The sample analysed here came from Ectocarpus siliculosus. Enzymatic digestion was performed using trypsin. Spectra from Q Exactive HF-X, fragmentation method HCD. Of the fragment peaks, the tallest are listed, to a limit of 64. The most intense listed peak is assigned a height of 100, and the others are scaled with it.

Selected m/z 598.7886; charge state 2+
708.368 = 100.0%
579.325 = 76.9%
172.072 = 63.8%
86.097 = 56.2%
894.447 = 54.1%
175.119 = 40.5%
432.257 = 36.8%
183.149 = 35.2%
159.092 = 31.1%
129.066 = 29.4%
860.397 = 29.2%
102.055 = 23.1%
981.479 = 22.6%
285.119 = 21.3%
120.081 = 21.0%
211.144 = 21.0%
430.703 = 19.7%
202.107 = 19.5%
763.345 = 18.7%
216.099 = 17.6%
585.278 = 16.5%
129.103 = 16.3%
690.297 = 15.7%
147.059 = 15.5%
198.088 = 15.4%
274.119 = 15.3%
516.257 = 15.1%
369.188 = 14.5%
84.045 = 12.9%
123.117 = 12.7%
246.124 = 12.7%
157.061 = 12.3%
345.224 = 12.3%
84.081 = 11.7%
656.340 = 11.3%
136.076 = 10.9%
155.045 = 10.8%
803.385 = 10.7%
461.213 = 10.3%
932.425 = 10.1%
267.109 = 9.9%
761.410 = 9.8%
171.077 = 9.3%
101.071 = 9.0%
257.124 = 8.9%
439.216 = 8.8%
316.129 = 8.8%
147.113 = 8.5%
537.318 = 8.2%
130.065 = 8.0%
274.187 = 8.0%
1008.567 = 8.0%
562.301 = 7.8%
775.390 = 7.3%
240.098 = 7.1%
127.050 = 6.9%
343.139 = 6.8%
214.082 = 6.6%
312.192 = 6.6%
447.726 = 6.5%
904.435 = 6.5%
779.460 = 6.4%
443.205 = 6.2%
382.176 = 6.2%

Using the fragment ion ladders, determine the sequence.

Precursor (2+) at m/z 598.7886: neutral mass 1195.563 Da.

y ions, from the C-terminus, starting at water plus a proton (19.018):
y1 175.119: +156.101 = R
y2 274.187: +99.068 = V
y3 345.224: +71.037 = A
y4 432.257: +87.033 = S
y5 579.325: +147.068 = F
y6 708.368: +129.043 = E
y7 894.447: +186.079 = W
y8 981.479: +87.032 = S
Subtracting the last y ion from MH+: 215.09 = a gap that may be N + T, or Q + S (this step gives no order)

b ladder from the N-terminus, baseline proton = 1.007:
b? 129.066: +128.059 = a gap that may be Q, or A + G (this step gives no order)
b? 216.099: +87.033 = S

These steps get as far as [gap 128.059]SSWEFSAVR, leaving the gaps open.

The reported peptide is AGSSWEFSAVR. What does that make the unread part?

AG accounts for the 128.059 gap (calc. 128.059).
Total: 1195.562 Da calculated, 1195.563 Da from the precursor.

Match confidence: near certain
Fragment ions:
- 84.045: immonium E-H2O
- 101.071: a2+
- 102.055: immonium E
- 120.081: immonium F
- 129.066: b2+
- 159.092: immonium W
- 175.119: y1+
- 198.088: b3-H2O+
- 216.099: b3+
- 246.124: internal-SW-CO
- 274.119: internal-SW
- 274.187: y2+
- 285.119: b4-H2O+
- 316.129: internal-WE
- 345.224: y3+
- 432.257: y4+
- 439.216: y7-NH3++
- 447.726: y7++
- 562.301: y5-NH3+
- 579.325: y5+
- 708.368: y6+
- 894.447: y7+
- 981.479: y8+